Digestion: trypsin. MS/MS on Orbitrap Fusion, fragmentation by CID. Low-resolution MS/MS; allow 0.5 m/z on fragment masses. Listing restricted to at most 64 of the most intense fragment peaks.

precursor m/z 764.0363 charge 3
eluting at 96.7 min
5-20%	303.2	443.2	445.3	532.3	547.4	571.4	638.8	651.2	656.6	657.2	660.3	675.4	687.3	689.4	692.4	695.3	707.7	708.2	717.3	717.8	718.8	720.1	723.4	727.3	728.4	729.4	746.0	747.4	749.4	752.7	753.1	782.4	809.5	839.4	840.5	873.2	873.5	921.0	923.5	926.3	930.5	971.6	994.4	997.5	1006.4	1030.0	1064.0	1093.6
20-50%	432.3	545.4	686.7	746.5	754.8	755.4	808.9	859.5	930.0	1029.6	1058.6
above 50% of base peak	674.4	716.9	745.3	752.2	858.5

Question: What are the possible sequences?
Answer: MTPLKDC(+57.02)TDEQLLAELEQR - 99%

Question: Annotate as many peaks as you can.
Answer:
303.2,y2+
432.3,y3+
443.2,b4+
545.4,y4+
571.4,b5+
657.2,y5-NH3+
660.3,b11++
674.4,y5+
675.4,y5+ M+1
686.7,y17+++
716.9,b12++
745.3,y6+
808.9,b14++
858.5,y7+
859.5,y7+ M+1
873.5,b15++
921.0,b16-H2O++
930.0,b16++
971.6,y8+
1029.6,y17++
1058.6,b18++